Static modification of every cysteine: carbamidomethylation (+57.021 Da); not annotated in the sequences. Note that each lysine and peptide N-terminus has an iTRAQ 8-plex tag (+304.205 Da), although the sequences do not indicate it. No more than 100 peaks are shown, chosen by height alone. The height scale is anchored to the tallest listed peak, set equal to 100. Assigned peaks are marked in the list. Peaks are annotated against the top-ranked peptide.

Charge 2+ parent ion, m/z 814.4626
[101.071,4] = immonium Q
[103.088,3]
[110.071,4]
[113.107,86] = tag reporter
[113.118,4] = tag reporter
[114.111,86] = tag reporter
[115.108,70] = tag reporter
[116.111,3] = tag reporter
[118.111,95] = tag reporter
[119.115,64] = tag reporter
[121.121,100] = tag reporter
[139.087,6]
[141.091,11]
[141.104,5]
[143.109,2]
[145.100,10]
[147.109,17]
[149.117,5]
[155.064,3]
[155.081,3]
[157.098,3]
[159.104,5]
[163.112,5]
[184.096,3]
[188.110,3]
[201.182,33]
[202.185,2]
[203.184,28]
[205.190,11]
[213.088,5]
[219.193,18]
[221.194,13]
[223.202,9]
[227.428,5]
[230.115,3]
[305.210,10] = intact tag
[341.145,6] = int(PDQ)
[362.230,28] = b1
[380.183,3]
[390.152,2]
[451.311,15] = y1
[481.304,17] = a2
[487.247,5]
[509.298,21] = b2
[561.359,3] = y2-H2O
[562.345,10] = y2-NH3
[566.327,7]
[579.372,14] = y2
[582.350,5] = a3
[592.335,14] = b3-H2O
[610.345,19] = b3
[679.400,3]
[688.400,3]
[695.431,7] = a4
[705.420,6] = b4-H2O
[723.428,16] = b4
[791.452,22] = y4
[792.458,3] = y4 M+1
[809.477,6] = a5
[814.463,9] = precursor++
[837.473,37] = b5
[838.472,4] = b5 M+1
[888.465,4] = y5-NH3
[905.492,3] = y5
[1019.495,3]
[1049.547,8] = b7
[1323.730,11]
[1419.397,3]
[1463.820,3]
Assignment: GFTLNPDQK (confidence 0.99)
Formula: C59[13C]14H118N18[15N]2O21; Calculated monoisotopic mass: 1626.9191 Da; Share of listed intensity explained: 76%; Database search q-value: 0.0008; Protein match: Matrilin-2 (MATN2, A0A8C2P6P1); Position in protein: 392-400; Organism: Capra hircus; Precursor neutral mass: 1626.911 Da; Residues the ladder does not order: P6-D7

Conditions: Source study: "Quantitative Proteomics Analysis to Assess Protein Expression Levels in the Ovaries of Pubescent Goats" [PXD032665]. Origin (species): Capra hircus. Sample conditions: strain: Anhui white goat; material: ovary; itraq mix: prepubertal and pubertal ovaries. The enzyme used for digestion was trypsin. The instrument used was Q Exactive HF.